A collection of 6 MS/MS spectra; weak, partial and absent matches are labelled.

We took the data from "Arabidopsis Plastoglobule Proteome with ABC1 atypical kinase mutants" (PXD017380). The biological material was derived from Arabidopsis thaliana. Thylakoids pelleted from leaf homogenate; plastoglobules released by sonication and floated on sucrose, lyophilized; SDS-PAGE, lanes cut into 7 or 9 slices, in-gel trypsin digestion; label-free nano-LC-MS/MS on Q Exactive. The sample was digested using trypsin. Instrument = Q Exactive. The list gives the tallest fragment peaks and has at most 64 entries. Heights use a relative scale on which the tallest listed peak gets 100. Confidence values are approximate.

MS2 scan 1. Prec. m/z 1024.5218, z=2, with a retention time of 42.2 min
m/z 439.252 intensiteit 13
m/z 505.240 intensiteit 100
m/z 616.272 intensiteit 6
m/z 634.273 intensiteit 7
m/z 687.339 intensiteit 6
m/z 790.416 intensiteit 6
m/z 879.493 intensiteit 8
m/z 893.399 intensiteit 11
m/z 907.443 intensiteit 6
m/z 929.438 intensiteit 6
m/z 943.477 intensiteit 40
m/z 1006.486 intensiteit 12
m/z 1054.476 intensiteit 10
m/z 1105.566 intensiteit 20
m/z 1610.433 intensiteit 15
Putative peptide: YAAISQDSGLVPIVEPEIM[Oxidation] (probable, 90%)
Error: +5.2 ppm
Peak annotations: 439.252: int(PIVE) | 505.240: y4 | 616.272: y5-H2O | 634.273: y5 | 893.399: b9 | 943.477: y8 | 1006.486: b10 | 1105.566: b11

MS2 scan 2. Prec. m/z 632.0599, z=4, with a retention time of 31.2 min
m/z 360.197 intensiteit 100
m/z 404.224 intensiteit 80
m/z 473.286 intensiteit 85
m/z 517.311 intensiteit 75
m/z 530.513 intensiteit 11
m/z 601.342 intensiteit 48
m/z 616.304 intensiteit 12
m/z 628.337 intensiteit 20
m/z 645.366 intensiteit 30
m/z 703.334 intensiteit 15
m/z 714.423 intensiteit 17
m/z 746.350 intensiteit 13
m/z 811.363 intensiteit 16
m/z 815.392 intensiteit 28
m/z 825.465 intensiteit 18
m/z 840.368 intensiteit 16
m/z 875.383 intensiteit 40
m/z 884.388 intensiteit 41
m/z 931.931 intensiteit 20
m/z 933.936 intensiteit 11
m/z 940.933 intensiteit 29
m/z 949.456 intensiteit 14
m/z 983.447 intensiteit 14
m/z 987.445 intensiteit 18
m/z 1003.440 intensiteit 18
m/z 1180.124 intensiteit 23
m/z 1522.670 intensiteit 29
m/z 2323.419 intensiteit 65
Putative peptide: not identified

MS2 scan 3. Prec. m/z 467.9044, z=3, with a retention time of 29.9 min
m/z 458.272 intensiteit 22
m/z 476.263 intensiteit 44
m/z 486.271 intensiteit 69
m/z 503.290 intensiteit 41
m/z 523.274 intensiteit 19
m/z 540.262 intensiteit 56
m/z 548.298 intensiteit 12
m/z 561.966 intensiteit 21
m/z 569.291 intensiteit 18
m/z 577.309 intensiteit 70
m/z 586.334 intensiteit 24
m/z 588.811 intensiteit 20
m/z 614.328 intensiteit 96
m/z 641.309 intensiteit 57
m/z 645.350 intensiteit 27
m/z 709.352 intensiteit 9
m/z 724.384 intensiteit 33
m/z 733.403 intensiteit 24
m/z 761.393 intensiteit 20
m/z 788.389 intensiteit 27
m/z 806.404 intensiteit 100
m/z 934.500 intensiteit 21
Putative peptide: R[Methyl]VSEQFTAM[Oxidation]FR (outside chance, 20%); alternatively RVSE[Methyl]QFTAM[Oxidation]FR (outside chance, 15%); alternatively anything else (favoured, 65%)
The site of the modification is ambiguous.
Peak annotations for the leading candidate: 458.272: a4 | 476.263: y4-CH4SO | 486.271: b4 | 540.262: y4 | 577.309: y5-CH4SO | 586.334: a5 | 614.328: b5 | 641.309: y5 | 724.384: y6-CH4SO | 733.403: a6 | 761.393: b6 | 788.389: y6

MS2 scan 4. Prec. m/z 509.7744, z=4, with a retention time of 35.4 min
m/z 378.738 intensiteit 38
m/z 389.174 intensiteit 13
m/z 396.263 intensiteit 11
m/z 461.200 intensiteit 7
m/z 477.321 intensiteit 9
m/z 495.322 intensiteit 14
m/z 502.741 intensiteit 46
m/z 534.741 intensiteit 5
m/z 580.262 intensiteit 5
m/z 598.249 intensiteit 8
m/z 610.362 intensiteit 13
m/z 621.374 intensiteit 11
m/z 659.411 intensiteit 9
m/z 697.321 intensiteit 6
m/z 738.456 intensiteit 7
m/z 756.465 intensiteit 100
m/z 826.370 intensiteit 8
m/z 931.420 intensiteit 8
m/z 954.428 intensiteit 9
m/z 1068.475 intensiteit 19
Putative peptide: M[Oxidation]VDVLVEQNIVPGIKVDK and an aluminium ion in place of three protons (+23.958 Da), position not fixed by the fragments (uncertain, 40%); alternatively anything else (uncertain, 60%)
Peak annotations: 378.738: y7++ | 396.263: int(PGIK) | 598.249: b5 | 610.362: int(PGIKVD) | 659.411: y6 | 697.321: b6 | 738.456: y7-H2O | 756.465: y7 | 826.370: b7 | 954.428: b8 | 1068.475: b9

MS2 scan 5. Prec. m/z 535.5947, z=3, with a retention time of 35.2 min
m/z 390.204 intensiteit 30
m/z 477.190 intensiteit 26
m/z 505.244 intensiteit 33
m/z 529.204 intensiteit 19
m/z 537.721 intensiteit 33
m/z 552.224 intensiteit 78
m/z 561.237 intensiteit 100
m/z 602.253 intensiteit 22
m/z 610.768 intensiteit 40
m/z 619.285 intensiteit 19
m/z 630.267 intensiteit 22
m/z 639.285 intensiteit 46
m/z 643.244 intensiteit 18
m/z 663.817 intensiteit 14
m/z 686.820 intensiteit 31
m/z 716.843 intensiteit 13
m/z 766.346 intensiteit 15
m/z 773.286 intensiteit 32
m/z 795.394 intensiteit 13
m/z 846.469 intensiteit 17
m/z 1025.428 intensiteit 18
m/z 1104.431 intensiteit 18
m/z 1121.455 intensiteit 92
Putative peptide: AVITVPAYFNDSQR and an aluminium ion in place of three protons (+23.958 Da), position not fixed by the fragments (uncertain, 40%); alternatively anything else (uncertain, 60%)
Peak annotations: 390.204: y3 | 477.190: y7++ | 529.204: y4 | 552.224: y9-H2O++ | 561.237: y9++ | 602.253: y10-NH3++ | 610.768: y10++ | 643.244: y5 | 773.286: y6-NH3 | 1104.431: y9-NH3 | 1121.455: y9

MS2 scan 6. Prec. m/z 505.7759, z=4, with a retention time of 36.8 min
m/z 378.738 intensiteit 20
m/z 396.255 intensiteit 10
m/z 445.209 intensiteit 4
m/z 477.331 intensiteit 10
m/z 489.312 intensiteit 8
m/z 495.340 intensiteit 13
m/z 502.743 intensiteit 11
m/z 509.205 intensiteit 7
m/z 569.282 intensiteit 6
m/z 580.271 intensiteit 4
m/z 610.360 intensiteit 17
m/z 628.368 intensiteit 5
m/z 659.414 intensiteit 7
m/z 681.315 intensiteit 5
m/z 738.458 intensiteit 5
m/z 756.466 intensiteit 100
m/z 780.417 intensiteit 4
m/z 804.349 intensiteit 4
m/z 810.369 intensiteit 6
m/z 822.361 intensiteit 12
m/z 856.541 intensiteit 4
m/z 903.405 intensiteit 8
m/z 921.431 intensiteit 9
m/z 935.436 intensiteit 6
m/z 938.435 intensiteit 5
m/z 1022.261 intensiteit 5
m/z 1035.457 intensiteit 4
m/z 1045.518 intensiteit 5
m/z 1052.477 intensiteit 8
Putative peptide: MVDVLVEQNIVPGIKVDK and an aluminium ion in place of three protons (+23.958 Da), position not fixed by the fragments (uncertain, 40%); alternatively anything else (uncertain, 60%)
Peak annotations: 378.738: y7++ | 489.312: y4 | 610.360: int(PGIKVD) | 659.414: y6 | 681.315: b6 | 738.458: y7-H2O | 756.466: y7 | 810.369: b7 | 938.435: b8 | 1035.457: b9-NH3 | 1052.477: b9